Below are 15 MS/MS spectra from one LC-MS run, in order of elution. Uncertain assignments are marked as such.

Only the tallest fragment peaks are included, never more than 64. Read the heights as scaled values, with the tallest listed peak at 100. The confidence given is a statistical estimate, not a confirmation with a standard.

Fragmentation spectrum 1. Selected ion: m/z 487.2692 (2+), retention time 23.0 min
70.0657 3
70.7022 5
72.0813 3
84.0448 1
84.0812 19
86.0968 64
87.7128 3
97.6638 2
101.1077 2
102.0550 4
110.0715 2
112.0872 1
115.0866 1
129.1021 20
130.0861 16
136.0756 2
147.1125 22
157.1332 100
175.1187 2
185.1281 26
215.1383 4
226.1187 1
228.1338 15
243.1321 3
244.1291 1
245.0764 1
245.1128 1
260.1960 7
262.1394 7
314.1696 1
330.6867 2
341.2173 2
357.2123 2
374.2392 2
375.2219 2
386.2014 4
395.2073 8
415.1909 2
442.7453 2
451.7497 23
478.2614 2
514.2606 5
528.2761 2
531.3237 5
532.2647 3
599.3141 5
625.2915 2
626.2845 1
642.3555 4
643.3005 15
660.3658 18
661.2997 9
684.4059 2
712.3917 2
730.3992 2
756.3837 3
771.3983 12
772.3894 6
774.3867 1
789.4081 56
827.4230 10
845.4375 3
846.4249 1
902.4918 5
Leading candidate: ALEERLDK
How sure: high, 98%
Mods: none | Theoretical neutral mass: 972.5240 Da | Mass error: -0.2 ppm | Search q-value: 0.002 | Order not shown by the fragments: none
Annotated peaks: 84.0448: imm. E-H2O; 84.0812: imm. K-NH3; 86.0968: imm. L/I; 101.1077: imm. K; 102.0550: imm. E; 112.0872: imm. R-NH3; 129.1021: y1-H2O; 130.0861: y1-NH3; 147.1125: y1; 157.1332: a2; 185.1281: b2; 215.1383: int. LE-CO; 243.1321: int. LE; 244.1291: y2-H2O; 245.1128: y2-NH3; 262.1394: y2; 314.1696: b3; 330.6867: y5++; 357.2123: y3-H2O; 375.2219: y3; 386.2014: y6-H2O++; 395.2073: y6++; 415.1909: int. EER; 442.7453: y7-H2O++; 451.7497: y7++; 478.2614: p-H2O++; 514.2606: int. ERLD; 528.2761: int. LEER; 531.3237: y4; 599.3141: b5; 642.3555: y5-H2O; 660.3658: y5; 684.4059: a6; 712.3917: b6; 771.3983: y6-H2O; 789.4081: y6; 827.4230: b7; 902.4918: y7

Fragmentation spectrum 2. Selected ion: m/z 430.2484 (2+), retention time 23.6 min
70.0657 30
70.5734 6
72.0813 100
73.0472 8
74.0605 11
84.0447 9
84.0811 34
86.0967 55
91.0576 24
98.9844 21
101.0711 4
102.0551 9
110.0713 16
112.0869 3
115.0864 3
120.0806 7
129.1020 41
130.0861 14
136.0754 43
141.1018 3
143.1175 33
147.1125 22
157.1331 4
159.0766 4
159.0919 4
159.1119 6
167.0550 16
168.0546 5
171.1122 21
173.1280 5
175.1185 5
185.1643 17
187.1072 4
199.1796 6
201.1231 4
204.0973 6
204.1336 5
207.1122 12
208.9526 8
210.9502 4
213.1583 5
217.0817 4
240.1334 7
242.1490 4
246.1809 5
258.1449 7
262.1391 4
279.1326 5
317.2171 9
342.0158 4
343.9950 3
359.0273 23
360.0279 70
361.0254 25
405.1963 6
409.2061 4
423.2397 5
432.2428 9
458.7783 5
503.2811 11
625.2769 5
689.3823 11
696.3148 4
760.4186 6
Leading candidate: VASVADAVK
How sure: high, 99%
Mods: none | Theoretical neutral mass: 858.4811 Da | Mass error: +1.4 ppm | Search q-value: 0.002 | Order not shown by the fragments: none
Annotated peaks: 72.0813: imm. V; 84.0811: imm. K-NH3; 129.1020: y1-H2O; 130.0861: y1-NH3; 143.1175: a2; 147.1125: y1; 171.1122: b2; 240.1334: b3-H2O; 246.1809: y2; 258.1449: b3; 317.2171: y3; 432.2428: y4; 503.2811: y5; 689.3823: y7; 760.4186: y8

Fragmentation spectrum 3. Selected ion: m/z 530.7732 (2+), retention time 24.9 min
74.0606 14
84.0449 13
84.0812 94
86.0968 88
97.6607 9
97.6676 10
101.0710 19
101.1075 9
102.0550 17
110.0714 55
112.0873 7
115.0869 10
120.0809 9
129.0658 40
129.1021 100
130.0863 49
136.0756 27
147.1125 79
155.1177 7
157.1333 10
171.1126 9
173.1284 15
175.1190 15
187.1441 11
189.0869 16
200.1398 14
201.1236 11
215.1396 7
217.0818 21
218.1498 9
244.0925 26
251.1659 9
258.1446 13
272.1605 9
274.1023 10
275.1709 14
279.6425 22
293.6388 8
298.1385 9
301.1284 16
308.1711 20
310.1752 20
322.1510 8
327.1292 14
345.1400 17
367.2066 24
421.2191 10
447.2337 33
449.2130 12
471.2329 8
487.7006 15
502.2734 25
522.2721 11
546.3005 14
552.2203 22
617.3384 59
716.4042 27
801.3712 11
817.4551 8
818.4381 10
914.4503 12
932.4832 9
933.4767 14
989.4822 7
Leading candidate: AGDTVAVHYK
How sure: high, 99%
Mods: none | Theoretical neutral mass: 1059.5349 Da | Mass error: -2.9 ppm | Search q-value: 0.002 | Order not shown by the fragments: A1-G2
Annotated peaks: 74.0606: imm. T; 84.0812: imm. K-NH3; 101.0710: a2; 101.1075: imm. K; 110.0714: imm. H; 129.0658: b2; 129.1021: y1-H2O; 130.0863: y1-NH3; 136.0756: imm. Y; 147.1125: y1; 244.0925: b3; 272.1605: int. TVA; 274.1023: int. GDT; 308.1711: int. AVH; 310.1752: y2; 327.1292: b4-H2O; 345.1400: b4; 447.2337: y3; 471.2329: int. AVHY; 546.3005: y4; 617.3384: y5; 716.4042: y6; 817.4551: y7; 932.4832: y8

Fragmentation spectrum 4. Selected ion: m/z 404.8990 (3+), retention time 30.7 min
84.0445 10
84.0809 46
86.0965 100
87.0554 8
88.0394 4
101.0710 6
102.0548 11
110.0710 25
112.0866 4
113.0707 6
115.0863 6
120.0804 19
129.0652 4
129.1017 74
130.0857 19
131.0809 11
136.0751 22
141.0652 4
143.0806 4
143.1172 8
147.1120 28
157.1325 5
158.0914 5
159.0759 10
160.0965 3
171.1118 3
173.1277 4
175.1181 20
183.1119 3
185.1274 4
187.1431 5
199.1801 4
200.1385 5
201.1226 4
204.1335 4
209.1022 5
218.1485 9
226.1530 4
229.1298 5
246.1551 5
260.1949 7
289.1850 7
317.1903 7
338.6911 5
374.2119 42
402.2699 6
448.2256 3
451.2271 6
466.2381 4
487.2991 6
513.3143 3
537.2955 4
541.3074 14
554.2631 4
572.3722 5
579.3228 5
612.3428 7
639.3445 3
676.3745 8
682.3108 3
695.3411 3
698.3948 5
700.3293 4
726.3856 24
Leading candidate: LRAAEANIGAAR
How sure: fairly high, 95%
Mods: none | Theoretical neutral mass: 1211.6735 Da | Mass error: +1.4 ppm | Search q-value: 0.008 | Order not shown by the fragments: L1-E5
Annotated peaks: 84.0445: imm. E-H2O; 86.0965: imm. L/I; 87.0554: imm. N; 102.0548: imm. E; 112.0866: imm. R-NH3; 158.0914: y1-NH3; 175.1181: y1; 229.1298: y2-NH3; 246.1551: y2; 317.1903: y3; 374.2119: y4; 487.2991: y5; 513.3143: a5; 541.3074: b5; 612.3428: b6; 698.3948: a7; 726.3856: b7
Probably co-isolated: HAGSLAPKFER, charge 3, m/z 404.89; its peaks: 209.1022: b2; 451.2271: y3; 466.2381: b5; 579.3228: y4; 676.3745: y5

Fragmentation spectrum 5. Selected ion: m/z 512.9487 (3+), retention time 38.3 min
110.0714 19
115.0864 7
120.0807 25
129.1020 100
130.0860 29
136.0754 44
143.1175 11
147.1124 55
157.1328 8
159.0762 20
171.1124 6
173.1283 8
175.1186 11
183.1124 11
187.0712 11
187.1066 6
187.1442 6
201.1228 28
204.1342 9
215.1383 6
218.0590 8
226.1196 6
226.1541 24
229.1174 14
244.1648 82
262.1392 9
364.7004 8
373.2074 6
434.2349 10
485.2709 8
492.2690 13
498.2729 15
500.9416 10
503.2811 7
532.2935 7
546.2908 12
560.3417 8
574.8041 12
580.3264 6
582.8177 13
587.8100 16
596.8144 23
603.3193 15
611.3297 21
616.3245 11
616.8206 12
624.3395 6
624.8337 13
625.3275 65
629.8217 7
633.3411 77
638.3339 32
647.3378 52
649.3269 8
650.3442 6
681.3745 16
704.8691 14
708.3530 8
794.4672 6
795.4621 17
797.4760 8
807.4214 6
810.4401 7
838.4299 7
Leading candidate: RGVC(cam)VRVYTTTPK
How sure: fairly high, 90%
Mods: carbamidomethylation on C4 | Theoretical neutral mass: 1535.8242 Da | Mass error: +0.0 ppm | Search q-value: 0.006 | Order not shown by the fragments: R1-R6, V7-T9
Annotated peaks: 129.1020: y1-H2O; 130.0860: y1-NH3; 136.0754: imm. Y; 147.1124: y1; 226.1541: y2-H2O; 244.1648: y2; 364.7004: b6++; 546.2908: b9++; 587.8100: b10-H2O++; 596.8144: b10++; 638.3339: b11-H2O++; 647.3378: b11++; 810.4401: b7-NH3

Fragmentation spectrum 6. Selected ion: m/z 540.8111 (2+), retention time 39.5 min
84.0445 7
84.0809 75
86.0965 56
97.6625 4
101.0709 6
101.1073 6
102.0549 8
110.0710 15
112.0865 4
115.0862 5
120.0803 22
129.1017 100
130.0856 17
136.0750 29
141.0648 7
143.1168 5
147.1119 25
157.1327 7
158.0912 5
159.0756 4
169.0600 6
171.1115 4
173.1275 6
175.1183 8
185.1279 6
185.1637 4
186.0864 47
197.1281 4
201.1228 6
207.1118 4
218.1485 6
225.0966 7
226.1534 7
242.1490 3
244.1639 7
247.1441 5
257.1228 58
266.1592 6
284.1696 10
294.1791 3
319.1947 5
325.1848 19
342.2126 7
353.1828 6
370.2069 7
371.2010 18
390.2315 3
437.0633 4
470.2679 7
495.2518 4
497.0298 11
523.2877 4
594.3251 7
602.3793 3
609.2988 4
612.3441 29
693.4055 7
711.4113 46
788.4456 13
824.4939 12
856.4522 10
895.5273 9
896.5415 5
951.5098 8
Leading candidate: ANAIVAAVSHK
How sure: high, 99%
Mods: none | Theoretical neutral mass: 1079.6087 Da | Mass error: -1.0 ppm | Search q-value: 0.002 | Order not shown by the fragments: A1-N2
Annotated peaks: 84.0809: imm. K-NH3; 86.0965: imm. L/I; 101.1073: imm. K; 110.0710: imm. H; 129.1017: y1-H2O; 130.0856: y1-NH3; 143.1168: int. VA-CO; 147.1119: y1; 157.1327: int. AI-CO; 158.0912: a2; 169.0600: b2-NH3; 171.1115: int. VA; 185.1279: int. AI; 186.0864: b2; 225.0966: int. SH; 242.1490: int. VAA; 257.1228: b3; 266.1592: y2-H2O; 284.1696: y2; 342.2126: a4; 353.1828: b4-NH3; 370.2069: b4; 371.2010: y3; 470.2679: y4; 523.2877: b6-NH3; 594.3251: b7-NH3; 612.3441: y6; 693.4055: y7-H2O; 711.4113: y7; 824.4939: y8; 895.5273: y9
Probably co-isolated: KYADVLATAK, charge 2, m/z 540.31; its peaks: 218.1485: y2; 319.1947: y3; 390.2315: y4; 602.3793: y6; 788.4456: y8; 951.5098: y9

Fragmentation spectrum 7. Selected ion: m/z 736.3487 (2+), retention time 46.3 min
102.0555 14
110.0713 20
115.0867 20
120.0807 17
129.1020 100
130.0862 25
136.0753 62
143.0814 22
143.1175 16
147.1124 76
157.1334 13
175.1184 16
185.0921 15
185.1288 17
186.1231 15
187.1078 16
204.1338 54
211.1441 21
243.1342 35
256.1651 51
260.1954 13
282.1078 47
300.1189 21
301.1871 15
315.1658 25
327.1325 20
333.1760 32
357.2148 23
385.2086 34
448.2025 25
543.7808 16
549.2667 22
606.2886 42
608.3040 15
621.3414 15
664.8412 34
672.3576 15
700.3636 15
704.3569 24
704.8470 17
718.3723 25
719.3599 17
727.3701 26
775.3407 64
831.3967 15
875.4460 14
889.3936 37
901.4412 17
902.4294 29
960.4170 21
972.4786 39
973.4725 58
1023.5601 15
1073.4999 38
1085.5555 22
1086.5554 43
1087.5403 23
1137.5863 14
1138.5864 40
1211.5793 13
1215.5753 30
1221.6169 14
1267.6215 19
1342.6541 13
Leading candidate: DPSVLANPGSEEEK
How sure: fairly high, 90%
Mods: none | Theoretical neutral mass: 1470.6838 Da | Mass error: -0.7 ppm | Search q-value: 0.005 | Order not shown by the fragments: D1-S3, P8-E13
Annotated peaks: 102.0555: imm. E; 129.1020: y1-H2O; 130.0862: y1-NH3; 147.1124: y1; 185.0921: a2; 282.1078: b3-H2O; 300.1189: b3; 775.3407: y7; 889.3936: y8; 960.4170: y9; 1073.4999: y10

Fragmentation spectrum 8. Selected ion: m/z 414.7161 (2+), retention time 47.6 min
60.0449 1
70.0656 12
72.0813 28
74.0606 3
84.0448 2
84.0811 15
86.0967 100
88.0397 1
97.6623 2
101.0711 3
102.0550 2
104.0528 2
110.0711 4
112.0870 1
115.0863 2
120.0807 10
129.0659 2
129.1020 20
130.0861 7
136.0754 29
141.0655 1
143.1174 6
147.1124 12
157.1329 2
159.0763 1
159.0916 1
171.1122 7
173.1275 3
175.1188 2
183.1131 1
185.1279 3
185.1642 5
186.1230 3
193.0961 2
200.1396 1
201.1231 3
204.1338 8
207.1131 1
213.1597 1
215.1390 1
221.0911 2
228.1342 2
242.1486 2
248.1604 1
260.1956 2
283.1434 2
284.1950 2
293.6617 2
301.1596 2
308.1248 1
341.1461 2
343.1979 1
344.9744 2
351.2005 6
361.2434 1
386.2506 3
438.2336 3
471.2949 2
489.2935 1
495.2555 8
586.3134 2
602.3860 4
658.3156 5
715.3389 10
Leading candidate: IGYGSFGK
How sure: low, 50%
Also possible: LGYGSFGK (low, 50%)
Annotated peaks (top candidate): 60.0449: imm. S; 84.0811: imm. K-NH3; 86.0967: imm. L/I; 120.0807: imm. F; 129.1020: y1-H2O; 130.0861: y1-NH3; 136.0754: imm. Y; 143.1174: a2; 147.1124: y1; 171.1122: b2; 186.1230: y2-H2O; 193.0961: int. GY-CO; 204.1338: y2; 221.0911: int. GY; 308.1248: int. YGS; 351.2005: y3; 438.2336: y4; 495.2555: y5; 658.3156: y6; 715.3389: y7

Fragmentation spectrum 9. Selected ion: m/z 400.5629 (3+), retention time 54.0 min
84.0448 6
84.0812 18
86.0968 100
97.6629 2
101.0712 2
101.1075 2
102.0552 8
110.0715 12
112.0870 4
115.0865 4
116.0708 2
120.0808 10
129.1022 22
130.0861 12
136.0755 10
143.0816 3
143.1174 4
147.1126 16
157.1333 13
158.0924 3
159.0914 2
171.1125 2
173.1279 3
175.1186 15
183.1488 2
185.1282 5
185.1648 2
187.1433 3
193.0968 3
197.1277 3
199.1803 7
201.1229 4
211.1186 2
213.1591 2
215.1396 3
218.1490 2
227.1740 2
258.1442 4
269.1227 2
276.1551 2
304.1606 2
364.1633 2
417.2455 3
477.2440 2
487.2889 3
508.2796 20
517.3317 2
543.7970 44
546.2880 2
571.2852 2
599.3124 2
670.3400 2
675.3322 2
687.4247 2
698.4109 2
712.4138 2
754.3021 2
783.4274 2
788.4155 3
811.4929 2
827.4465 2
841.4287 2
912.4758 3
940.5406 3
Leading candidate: LAARLEELER
How sure: high, 99%
Mods: none | Theoretical neutral mass: 1198.6670 Da | Mass error: -0.1 ppm | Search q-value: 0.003 | Order not shown by the fragments: A3-R4
Annotated peaks: 84.0448: imm. E-H2O; 86.0968: imm. L/I; 102.0552: imm. E; 112.0870: imm. R-NH3; 115.0865: int. AA-CO; 143.0816: int. AA; 157.1333: a2; 158.0924: y1-NH3; 175.1186: y1; 185.1282: b2; 304.1606: y2; 417.2455: y3; 508.2796: y8++; 543.7970: y9++; 546.2880: y4; 675.3322: y5; 783.4274: b7; 788.4155: y6

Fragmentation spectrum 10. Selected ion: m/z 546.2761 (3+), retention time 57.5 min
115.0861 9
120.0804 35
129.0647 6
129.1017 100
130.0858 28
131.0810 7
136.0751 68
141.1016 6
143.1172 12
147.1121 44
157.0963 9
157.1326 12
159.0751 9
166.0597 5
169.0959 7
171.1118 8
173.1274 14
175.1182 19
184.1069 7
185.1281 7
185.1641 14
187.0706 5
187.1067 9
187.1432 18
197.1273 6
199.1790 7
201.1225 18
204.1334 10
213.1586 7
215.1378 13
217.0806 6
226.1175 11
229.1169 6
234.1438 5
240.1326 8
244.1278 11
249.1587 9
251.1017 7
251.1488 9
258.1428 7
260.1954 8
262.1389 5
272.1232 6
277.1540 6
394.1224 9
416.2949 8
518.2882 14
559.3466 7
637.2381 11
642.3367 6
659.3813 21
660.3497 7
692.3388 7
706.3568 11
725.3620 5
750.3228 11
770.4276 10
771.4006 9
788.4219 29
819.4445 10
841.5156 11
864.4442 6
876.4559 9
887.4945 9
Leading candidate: DKDYDLVENEIRK
How sure: fairly high, 95%
Mods: none | Theoretical neutral mass: 1635.8104 Da | Mass error: -2.4 ppm | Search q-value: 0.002 | Order not shown by the fragments: D1-K2, D3-D5, N9-E10, I11-R12
Annotated peaks: 129.1017: y1-H2O; 130.0858: y1-NH3; 136.0751: imm. Y; 147.1121: y1; 226.1175: b2-H2O; 244.1278: b2; 394.1224: int. DYD; 416.2949: y3; 637.2381: b5; 659.3813: y5; 750.3228: b6; 771.4006: y6-NH3; 788.4219: y6; 887.4945: y7

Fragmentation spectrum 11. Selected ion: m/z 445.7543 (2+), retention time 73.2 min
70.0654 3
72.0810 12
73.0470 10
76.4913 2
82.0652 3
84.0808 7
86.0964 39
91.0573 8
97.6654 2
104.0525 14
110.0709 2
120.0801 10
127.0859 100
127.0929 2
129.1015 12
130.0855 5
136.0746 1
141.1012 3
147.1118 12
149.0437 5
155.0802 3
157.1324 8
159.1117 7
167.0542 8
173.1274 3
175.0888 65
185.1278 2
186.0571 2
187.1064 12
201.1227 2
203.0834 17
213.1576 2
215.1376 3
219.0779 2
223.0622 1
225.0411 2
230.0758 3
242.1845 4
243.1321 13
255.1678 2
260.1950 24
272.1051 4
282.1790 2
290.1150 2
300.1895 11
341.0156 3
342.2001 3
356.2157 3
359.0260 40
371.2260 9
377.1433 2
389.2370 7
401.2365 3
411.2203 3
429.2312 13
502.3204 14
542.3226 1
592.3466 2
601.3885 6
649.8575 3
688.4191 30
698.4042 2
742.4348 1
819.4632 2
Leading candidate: AMSVLELK
How sure: high, 99%
Mods: none | Theoretical neutral mass: 889.4943 Da | Mass error: -0.3 ppm | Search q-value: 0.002 | Order not shown by the fragments: none
Annotated peaks: 72.0810: imm. V; 84.0808: imm. K-NH3; 86.0964: imm. L/I; 104.0525: imm. M; 129.1015: y1-H2O; 130.0855: y1-NH3; 147.1118: y1; 159.1117: int. SV-CO; 175.0888: a2; 187.1064: int. SV; 203.0834: b2; 213.1576: int. VL; 215.1376: int. LE-CO; 219.0779: int. MS; 242.1845: y2-H2O; 243.1321: int. LE; 260.1950: y2; 272.1051: b3-H2O; 282.1790: int. SVL-H2O; 290.1150: b3; 300.1895: int. SVL; 342.2001: int. VLE; 356.2157: int. LEL; 371.2260: y3-H2O; 389.2370: y3; 429.2312: int. SVLE; 502.3204: y4; 601.3885: y5; 688.4191: y6; 819.4632: y7

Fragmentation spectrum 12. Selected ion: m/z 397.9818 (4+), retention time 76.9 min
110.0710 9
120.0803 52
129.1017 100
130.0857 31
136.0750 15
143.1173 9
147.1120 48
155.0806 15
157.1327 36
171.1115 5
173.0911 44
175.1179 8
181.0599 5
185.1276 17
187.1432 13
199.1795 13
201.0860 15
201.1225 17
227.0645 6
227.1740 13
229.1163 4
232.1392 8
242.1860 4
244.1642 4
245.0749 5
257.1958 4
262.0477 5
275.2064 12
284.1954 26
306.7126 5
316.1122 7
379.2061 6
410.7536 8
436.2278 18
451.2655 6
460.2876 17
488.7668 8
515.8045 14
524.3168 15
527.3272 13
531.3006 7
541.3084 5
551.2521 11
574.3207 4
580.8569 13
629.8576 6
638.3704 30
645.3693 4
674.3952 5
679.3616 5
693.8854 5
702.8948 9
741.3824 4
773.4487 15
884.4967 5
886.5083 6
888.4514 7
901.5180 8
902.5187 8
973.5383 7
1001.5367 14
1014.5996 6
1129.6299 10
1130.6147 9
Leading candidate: LAEDLQVREFLKK
How sure: high, 99%
Mods: none | Theoretical neutral mass: 1587.8984 Da | Mass error: -0.2 ppm | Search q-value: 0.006 | Order not shown by the fragments: L1-A2, R8-L11
Annotated peaks: 120.0803: imm. F; 129.1017: y1-H2O; 130.0857: y1-NH3; 147.1120: y1; 157.1327: a2; 185.1276: b2; 257.1958: y2-H2O; 275.2064: y2; 316.1122: int. AED; 410.7536: y6++; 460.2876: y7++; 515.8045: y8-NH3++; 524.3168: y8++; 580.8569: y9++; 629.8576: y10-NH3++; 638.3704: y10++; 693.8854: y11-H2O++; 702.8948: y11++

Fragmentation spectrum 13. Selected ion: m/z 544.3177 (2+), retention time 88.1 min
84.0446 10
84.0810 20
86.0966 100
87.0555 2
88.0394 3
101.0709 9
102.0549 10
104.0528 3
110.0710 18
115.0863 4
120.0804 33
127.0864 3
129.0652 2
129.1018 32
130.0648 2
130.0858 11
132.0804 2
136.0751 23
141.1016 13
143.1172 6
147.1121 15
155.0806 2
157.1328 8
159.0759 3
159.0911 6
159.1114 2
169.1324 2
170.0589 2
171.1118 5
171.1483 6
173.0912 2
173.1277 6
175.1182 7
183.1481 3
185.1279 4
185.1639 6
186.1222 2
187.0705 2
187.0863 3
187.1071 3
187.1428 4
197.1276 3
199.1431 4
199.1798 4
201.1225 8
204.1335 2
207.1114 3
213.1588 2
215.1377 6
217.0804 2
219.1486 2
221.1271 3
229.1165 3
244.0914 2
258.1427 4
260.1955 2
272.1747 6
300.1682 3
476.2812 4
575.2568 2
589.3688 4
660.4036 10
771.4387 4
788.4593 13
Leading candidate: LWQAITLSR
How sure: high, 98%
Mods: none | Theoretical neutral mass: 1086.6186 Da | Mass error: +2.1 ppm | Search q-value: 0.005 | Order not shown by the fragments: L1-W2, T6-S8
Annotated peaks: 84.0446: imm. Q-NH3; 86.0966: imm. L/I; 101.0709: imm. Q; 159.0911: imm. W; 175.1182: y1; 272.1747: a2; 300.1682: b2; 476.2812: y4; 589.3688: y5; 660.4036: y6; 771.4387: y7-NH3; 788.4593: y7

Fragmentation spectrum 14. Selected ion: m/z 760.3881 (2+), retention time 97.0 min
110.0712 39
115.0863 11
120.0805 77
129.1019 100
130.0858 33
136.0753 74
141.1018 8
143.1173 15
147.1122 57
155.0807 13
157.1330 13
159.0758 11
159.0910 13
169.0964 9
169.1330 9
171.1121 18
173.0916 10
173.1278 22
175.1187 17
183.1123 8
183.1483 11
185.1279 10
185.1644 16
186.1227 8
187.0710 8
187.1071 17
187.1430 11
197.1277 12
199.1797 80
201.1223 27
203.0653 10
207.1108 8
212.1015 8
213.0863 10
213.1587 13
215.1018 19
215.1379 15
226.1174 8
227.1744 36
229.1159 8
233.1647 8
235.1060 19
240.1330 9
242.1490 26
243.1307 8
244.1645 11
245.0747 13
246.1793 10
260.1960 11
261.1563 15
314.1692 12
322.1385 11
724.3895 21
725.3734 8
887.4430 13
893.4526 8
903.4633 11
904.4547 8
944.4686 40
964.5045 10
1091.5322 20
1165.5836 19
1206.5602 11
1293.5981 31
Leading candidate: ILSDFGYSYEVVK
How sure: high, 99%
Mods: none | Theoretical neutral mass: 1518.7606 Da | Mass error: +0.7 ppm | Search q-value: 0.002 | Order not shown by the fragments: S8-V11
Annotated peaks: 120.0805: imm. F; 129.1019: y1-H2O; 130.0858: y1-NH3; 136.0753: imm. Y; 147.1122: y1; 173.1278: int. LS-CO; 183.1123: int. LS-H2O; 199.1797: a2; 201.1223: int. LS; 203.0653: int. SD; 227.1744: b2; 229.1159: int. EV; 246.1793: y2; 724.3895: y6; 887.4430: y7; 944.4686: y8; 1091.5322: y9; 1206.5602: y10; 1293.5981: y11

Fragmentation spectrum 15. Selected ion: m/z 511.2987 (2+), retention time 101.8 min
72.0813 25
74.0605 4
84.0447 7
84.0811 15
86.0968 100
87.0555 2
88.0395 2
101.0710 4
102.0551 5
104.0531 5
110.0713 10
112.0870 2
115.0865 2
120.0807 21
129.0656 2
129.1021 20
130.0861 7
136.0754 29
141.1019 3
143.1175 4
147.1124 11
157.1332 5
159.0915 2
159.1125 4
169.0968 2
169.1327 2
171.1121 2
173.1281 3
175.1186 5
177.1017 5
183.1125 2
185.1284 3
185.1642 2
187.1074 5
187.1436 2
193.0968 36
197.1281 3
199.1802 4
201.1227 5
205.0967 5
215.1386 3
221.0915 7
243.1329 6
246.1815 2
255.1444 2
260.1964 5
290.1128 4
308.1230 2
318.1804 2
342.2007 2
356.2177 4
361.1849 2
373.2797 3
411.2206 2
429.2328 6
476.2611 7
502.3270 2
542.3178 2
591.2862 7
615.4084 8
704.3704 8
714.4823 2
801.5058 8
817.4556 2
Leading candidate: GYSVLEILK
How sure: fairly high, 95%
Mods: none | Theoretical neutral mass: 1020.5855 Da | Mass error: -2.6 ppm | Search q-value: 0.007 | Order not shown by the fragments: G1-Y2
Annotated peaks: 72.0813: imm. V; 84.0447: imm. E-H2O; 84.0811: imm. K-NH3; 86.0968: imm. L/I; 102.0551: imm. E; 129.1021: y1-H2O; 130.0861: y1-NH3; 136.0754: imm. Y; 147.1124: y1; 159.1125: int. SV-CO; 169.0968: int. SV-H2O; 187.1074: int. SV; 193.0968: a2; 215.1386: int. LE-CO; 221.0915: b2; 243.1329: int. LE; 260.1964: y2; 290.1128: b3-H2O; 308.1230: b3; 342.2007: int. VLE; 356.2177: int. LEI; 373.2797: y3; 429.2328: int. SVLE; 502.3270: y4; 615.4084: y5; 801.5058: y7

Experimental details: Digestion was done with trypsin. Note that the data were acquired on Q Exactive Plus with HCD fragmentation.